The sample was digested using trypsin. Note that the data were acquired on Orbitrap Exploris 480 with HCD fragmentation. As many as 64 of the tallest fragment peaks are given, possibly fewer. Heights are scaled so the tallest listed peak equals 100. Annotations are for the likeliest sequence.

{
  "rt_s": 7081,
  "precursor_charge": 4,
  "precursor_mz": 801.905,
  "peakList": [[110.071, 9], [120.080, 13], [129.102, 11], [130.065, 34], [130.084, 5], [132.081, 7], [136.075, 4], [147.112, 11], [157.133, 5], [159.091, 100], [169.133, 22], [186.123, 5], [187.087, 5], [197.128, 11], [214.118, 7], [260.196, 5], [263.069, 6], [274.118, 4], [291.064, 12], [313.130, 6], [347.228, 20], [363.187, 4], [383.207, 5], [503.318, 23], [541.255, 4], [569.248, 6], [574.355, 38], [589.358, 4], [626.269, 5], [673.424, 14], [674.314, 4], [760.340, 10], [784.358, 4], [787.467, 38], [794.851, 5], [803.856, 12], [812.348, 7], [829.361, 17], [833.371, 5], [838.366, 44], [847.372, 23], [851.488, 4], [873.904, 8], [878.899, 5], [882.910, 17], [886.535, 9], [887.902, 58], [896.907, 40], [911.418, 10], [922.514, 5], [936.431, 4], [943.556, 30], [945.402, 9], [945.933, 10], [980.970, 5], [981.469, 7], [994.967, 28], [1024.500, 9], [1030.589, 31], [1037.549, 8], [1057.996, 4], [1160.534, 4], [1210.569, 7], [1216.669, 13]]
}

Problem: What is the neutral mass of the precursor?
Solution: 3203.591 Da; that is (m/z − 1.00728) times 4.

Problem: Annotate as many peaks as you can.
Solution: 147.112 is y(1) +K; 260.196 is y(2) +L; 347.228 is y(3) +S; 503.318 is y(5) +GV; 574.355 is y(6) +A; 673.424 is y(7) +V; 787.467 is y(8) +N; 886.535 is y(9) +V; 943.556 is y(10) +G; 1030.589 is y(11) +S; 1216.669 is y(12) +W; 569.248 is b(5); 626.269 is b(6) +G; 812.348 is b(7) +W; 911.418 is b(8) +V; 1024.500 is b(9) +L; 1210.569 is b(11) +GE; 674.314 is b(12)++ +H; 760.340 is b(14)++ +GD; 803.856 is b(15)++ +S; 847.372 is b(16)++ +S; 896.907 is b(17)++ +V; 994.967 is b(19)++ +PV; 129.102 is y(1)-H2O; 130.084 is y(1)-NH3; 794.851 is b(15)-H2O++; 838.366 is b(16)-H2O++; 887.902 is b(17)-H2O++; 936.431 is b(18)-H2O++; 157.133 is a(2); 541.255 is a(5); 784.358 is a(7); 169.133 is int. VP-CO; 186.123 is int. VN-CO; 197.128 is int. VP; 214.118 is int. VN; 274.118 is int. WS; 383.207 is int. PVW; 110.071 is imm H; 159.091 is imm W

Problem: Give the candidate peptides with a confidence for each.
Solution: ALSC[Carbamidomethyl]HGWVLGEHGDSSVPVWSGVNVAGVSLK
ID confidence: confident, 99%
Close rivals: none close

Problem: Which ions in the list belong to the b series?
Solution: b5, b6, b7, b8, b9, b11, b12, b14, b15, b16, b17 and b19.

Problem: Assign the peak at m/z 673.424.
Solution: For m/z 673.424, the assignment is y(7): the last 7 residues (VAGVSLK), charge 1+.

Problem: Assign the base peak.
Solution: For m/z 159.091, the assignment is imm W: the immonium ion of tryptophan.

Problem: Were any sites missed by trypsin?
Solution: No.